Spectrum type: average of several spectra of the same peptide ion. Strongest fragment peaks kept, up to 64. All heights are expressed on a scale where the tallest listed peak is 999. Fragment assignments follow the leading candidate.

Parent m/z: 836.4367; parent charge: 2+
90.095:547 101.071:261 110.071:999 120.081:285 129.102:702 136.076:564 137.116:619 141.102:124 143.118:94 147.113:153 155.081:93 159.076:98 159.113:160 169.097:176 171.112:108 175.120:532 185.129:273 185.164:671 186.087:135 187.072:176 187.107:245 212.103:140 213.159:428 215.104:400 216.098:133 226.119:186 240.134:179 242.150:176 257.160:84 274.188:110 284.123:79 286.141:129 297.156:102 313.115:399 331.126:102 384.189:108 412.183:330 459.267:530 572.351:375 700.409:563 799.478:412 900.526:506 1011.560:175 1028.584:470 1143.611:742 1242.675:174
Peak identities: 175.120 y1 +R, 274.188 y2 +V, 459.267 y4 +GQ, 572.351 y5 +L, 700.409 y6 +Q, 799.478 y7 +V, 900.526 y8 +T, 1028.584 y9 +Q, 1143.611 y10 +D, 1242.675 y11 +V, 215.104 b2 +VD, 286.141 b3 +A, 257.160 y2-NH3, 1011.560 y9-NH3, 412.183 b5-H2O, 187.107 a2, 143.118 internal-LG-CO, 159.076 internal-DA-CO, 171.112 internal-LG, 186.087 internal-GQ, 187.072 internal-DA, 216.098 internal-AGS, 242.150 internal-QL, 331.126 internal-DAGS, 101.071 imm(Q)
Peptide call: VDAGSVDQTVQLGQVR [high]
Calculated monoisotopic mass: 1670.8588 Da
Cleavages seen: 12 of 15
Source protein: Type-1 fimbrial protein, A chain (fimA, P04128)
Protein's organism: Escherichia coli
Order taken from the database: V1-D2, G4-S5, G13-Q14

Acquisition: The sample is from Escherichia coli. The fragments were produced by HCD.